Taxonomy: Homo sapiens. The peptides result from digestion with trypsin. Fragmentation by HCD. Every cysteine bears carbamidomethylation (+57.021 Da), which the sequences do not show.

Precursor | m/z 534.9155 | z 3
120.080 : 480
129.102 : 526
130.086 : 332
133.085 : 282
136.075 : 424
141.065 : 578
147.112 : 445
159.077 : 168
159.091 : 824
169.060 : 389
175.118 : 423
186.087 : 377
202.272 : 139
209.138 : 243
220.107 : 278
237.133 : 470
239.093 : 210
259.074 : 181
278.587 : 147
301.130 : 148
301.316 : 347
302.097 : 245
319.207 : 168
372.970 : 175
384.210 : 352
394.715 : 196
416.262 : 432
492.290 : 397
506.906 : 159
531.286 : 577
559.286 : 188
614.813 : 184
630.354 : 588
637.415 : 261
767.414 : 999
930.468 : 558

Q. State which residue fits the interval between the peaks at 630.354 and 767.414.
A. The peaks are 137.060 apart, matching histidine (H) with residue mass 137.059.

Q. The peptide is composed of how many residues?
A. Residues: 13.

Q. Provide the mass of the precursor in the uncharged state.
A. A neutral mass of 1601.725 Da follows from (m/z − 1.00728) × 3.

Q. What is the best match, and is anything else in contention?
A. ANDGEWYHVDIQR
Confidence: confident

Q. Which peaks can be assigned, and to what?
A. 136.075 (immonium Y), 159.091 (immonium W), 169.060 (b2-17), 175.118 (y1), 186.087 (b2), 209.138 (internal HV-28), 237.133 (internal HV), 301.130 (internal YH), 302.097 (internal DGE), 384.210 (y6(2+)), 416.262 (y3), 531.286 (y4), 630.354 (y5), 767.414 (y6), 930.468 (y7)

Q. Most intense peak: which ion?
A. Assignment for m/z 767.414: y6, i.e. the last 6 residues (HVDIQR), charge 1+.

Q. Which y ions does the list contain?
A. y1, y3, y4, y5, y6 and y7.

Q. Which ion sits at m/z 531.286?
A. m/z: 531.286 | Ion: y4 | Description: the last 4 residues (DIQR), charge 1+